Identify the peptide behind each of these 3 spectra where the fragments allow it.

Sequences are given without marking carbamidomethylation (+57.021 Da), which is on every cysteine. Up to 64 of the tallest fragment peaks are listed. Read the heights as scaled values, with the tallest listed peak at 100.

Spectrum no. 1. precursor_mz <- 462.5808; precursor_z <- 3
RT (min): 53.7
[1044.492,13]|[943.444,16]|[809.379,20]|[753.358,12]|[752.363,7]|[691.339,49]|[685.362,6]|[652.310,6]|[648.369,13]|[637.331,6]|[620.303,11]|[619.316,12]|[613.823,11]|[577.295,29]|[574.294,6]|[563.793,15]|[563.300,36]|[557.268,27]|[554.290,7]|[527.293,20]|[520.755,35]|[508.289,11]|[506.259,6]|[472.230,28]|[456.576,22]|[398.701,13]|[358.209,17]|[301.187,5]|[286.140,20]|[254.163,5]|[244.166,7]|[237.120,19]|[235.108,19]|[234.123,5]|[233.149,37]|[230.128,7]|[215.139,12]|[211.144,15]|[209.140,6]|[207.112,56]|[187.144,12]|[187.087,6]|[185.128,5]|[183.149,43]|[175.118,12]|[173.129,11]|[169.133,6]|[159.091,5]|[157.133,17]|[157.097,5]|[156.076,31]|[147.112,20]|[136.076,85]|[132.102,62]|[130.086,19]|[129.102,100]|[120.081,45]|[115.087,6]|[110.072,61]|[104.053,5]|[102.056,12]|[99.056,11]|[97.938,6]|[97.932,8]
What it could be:
#1 RPTSDKEEPLTL, 0.99
Share of listed intensity explained: 26%
Termini: one end was not made by the enzyme
Fragment assignments: 102.056 (E immonium); 132.102 (y1); 215.139 (y2-H2O); 233.149 (y2); 254.163 (b2); 286.140 (internal PTS); 398.701 (b7-H2O^2); 456.576 (precursor-H2O^3); 472.230 (b8^2); 520.755 (b9^2); 557.268 (b5); 577.295 (b10^2); 685.362 (b6); 943.444 (b8)

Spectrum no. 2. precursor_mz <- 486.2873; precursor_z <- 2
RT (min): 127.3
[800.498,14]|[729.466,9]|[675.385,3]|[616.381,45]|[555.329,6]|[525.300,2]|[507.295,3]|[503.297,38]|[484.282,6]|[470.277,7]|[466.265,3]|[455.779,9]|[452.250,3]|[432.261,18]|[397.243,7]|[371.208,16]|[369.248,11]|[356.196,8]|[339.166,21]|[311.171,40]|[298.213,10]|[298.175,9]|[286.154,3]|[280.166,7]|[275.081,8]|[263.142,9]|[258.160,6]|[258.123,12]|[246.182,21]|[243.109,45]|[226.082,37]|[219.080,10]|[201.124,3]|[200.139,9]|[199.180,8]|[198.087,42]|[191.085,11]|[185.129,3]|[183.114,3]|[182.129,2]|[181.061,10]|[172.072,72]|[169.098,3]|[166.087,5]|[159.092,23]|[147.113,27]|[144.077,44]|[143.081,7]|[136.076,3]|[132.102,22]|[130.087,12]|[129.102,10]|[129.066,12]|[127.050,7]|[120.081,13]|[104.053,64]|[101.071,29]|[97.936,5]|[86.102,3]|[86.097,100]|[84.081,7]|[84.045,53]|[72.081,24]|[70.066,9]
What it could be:
#1 (+43.01)-QALLAWVK, 0.80
#2 other, 0.20
Fragment assignments: 72.081 (V immonium); 84.045 (Q-NH3 immonium); 84.081 (K-NH3 immonium); 86.097 (L/I immonium); 101.071 (Q immonium); 129.102 (y1-H2O); 130.087 (y1-NH3); 144.077 (a1); 147.113 (y1); 159.092 (W immonium); 172.072 (b1); 185.129 (internal AL); 226.082 (b2-NH3); 243.109 (b2); 246.182 (y2); 258.123 (internal AW); 258.160 (internal WV-CO); 286.154 (internal WV); 298.213 (internal ALL); 339.166 (b3-NH3); 356.196 (b3); 369.248 (internal ALLA); 371.208 (internal LAW); 432.261 (y3); 452.250 (b4-NH3); 470.277 (internal LAWV); 503.297 (y4); 616.381 (y5); 729.466 (y6); 800.498 (y7)

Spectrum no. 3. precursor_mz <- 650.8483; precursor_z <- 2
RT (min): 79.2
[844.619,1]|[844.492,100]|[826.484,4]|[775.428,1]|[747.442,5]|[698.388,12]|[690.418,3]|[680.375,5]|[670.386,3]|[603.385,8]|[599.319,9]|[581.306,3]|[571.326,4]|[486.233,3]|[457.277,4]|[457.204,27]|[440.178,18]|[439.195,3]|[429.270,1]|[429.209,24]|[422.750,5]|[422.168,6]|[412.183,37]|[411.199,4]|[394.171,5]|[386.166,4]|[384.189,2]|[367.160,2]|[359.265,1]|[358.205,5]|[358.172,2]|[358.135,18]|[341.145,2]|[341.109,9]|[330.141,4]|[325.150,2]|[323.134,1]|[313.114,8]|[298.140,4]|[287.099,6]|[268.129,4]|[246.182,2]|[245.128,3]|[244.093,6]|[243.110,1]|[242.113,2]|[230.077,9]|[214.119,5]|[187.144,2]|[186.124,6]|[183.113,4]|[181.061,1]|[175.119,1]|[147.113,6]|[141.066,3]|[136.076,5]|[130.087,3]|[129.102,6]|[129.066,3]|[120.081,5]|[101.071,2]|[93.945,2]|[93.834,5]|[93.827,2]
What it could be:
#1 AGDNVPGSPFLVK, 0.99
Share of listed intensity explained: 68%
Termini: one end was not made by the enzyme
Fragment assignments: 101.071 (a2); 120.081 (F immonium); 129.066 (b2); 129.102 (y1-H2O); 130.087 (y1-NH3); 147.113 (y1); 186.124 (internal NV-CO); 214.119 (internal NV); 230.077 (internal DN); 242.113 (internal PGS); 244.093 (b3); 245.128 (internal PF); 246.182 (y2); 287.099 (internal GDN); 330.141 (a4); 341.109 (b4-NH3); 358.135 (b4); 359.265 (y3); 386.166 (internal GDNV); 422.750 (y8^2); 429.209 (a5); 439.195 (b5-H2O); 440.178 (b5-NH3); 457.204 (b5); 486.233 (internal PGSPF); 599.319 (internal PGSPFL); 603.385 (y5); 690.418 (y6); 747.442 (y7); 826.484 (y8-H2O); 844.492 (y8)

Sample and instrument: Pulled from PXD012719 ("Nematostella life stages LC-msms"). organism=Nematostella vectensis. Cleaved with trypsin. Acquired on Q Exactive with HCD.